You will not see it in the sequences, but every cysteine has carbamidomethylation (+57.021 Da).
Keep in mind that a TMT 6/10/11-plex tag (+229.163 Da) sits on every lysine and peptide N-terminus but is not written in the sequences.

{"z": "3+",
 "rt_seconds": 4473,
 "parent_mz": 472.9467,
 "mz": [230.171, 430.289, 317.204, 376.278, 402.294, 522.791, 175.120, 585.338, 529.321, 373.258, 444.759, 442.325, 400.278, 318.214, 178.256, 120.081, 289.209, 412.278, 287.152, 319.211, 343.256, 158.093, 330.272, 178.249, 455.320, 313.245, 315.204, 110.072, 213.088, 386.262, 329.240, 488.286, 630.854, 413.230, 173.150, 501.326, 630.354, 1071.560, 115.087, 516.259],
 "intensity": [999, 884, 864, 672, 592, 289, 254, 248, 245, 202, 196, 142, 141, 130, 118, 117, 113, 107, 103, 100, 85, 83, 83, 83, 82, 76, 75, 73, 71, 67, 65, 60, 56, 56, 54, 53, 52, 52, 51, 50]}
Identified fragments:
- 175.120: y1 +R
- 373.258: y3 +VV
- 488.286: y4 +D
- 585.338: y5 +P
- 444.759: y7^2+ +FR
- 329.240: b1 +V
- 400.278: b2 +A
- 529.321: b3 +E
- 522.791: b7^2+
- 158.093: y1-17
- 1071.560: y9-17
- 501.326: a3
- 516.259: internal-FRPD
- 120.081: immonium F
- 230.171: intact tag
Possible sequences: {"VAEFRPDVVR": "99%"}
Mods: only the fixed ones
Chemical formula: C61[13C]4H106N17[15N]O17
Calculated monoisotopic mass: 1415.8088 Da
Precursor mass error: +6.7 ppm
Bonds covered: 7 of 9
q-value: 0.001
Protein's organism: Desulfitobacterium hafniense
Precursor neutral mass: 1415.818 Da

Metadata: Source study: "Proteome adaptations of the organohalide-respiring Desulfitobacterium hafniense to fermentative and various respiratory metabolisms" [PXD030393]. The sample originates from Desulfitobacterium hafniense DCB-2. The sample: strain: DCB-2; material: cells; extract: OFF-Gel peptide fraction; fraction: 08. Digestion: trypsin. The spectra come from Orbitrap Fusion Lumos, and fragmentation was by HCD.